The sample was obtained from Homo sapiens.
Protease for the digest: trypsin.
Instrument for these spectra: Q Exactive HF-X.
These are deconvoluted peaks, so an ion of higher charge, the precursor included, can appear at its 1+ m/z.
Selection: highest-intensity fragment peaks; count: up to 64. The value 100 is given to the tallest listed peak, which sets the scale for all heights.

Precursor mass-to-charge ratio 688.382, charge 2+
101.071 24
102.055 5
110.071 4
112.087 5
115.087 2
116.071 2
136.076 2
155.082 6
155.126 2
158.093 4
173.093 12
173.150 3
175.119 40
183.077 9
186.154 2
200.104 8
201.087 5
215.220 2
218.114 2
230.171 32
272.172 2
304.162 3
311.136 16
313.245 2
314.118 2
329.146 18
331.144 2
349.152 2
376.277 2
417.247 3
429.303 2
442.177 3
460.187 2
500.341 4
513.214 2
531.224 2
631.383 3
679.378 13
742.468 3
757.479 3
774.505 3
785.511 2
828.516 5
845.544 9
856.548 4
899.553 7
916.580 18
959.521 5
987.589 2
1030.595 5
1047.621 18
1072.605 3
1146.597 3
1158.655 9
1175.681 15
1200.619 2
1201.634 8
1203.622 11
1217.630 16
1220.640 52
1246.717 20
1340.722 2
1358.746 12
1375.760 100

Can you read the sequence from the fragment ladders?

Given a precursor m/z of 688.382 and a charge of 2+, the neutral mass equals 1374.749 Da.

y ladder as read from the C-terminus, with water plus a proton (19.018) as the base:
y1 175.119: +156.101 = R
y2 304.162: +129.043 = E
y3 417.247: +113.085 = L/I
y4 774.505: +357.258 = K(+229.16)
y5 845.544: +71.039 = A
y6 916.580: +71.036 = A
y7 1047.621: +131.041 = M
y8 1175.681: +128.060 = Q
y9 1246.717: +71.036 = A
From the final y ion to the whole peptide (MH+): 129.04 = E

Take a proton (1.007) as the start and read the b series from the N-terminus:
b2 201.087: +200.080 = possibly A + E (order not shown)
b3 329.146: +128.059 = Q
b4 460.187: +131.041 = M
b5 531.224: +71.037 = A
b7 959.521: +428.297 = possibly A + K(+229.16) (order not shown)
b8 1072.605: +113.084 = L/I
Last b -> MH+ - H2O (whole peptide): 285.14 = possibly E + R, or V + W (order not shown)

Calculated mass 1374.749 Da; matched peptide EAQMAAK[+229.1629]LER. Note that the steps do not separate L from I.

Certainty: 0.99
Peaks accounted for:
| m/z | ion |
|---|---|
| 101.07 | imm Q |
| 102.06 | a1 |
| 112.09 | imm R-NH3 |
| 158.09 | y1-NH3 |
| 173.09 | a2 |
| 175.12 | y1 |
| 183.08 | b2-H2O |
| 200.10 | internal-AQ |
| 201.09 | b2 |
| 230.17 | tag ion |
| 304.16 | y2 |
| 311.14 | b3-H2O |
| 329.15 | b3 |
| 331.14 | internal-AQM |
| 417.25 | y3 |
| 429.30 | internal-AK[+229.1629] |
| 442.18 | b4-H2O |
| 460.19 | b4 |
| 500.34 | internal-AAK[+229.1629] |
| 513.21 | b5-H2O |
| 531.22 | b5 |
| 631.38 | internal-MAAK[+229.1629] |
| 679.38 | precursor-H2O++ |
| 757.48 | y4-NH3 |
| 774.51 | y4 |
| 828.52 | y5-NH3 |
| 845.54 | y5 |
| 899.55 | y6-NH3 |
| 916.58 | y6 |
| 959.52 | b7 |
| 1030.60 | y7-NH3 |
| 1047.62 | y7 |
| 1072.61 | b8 |
| 1158.66 | y8-NH3 |
| 1175.68 | y8 |
| 1246.72 | y9 |
| 1375.76 | precursor |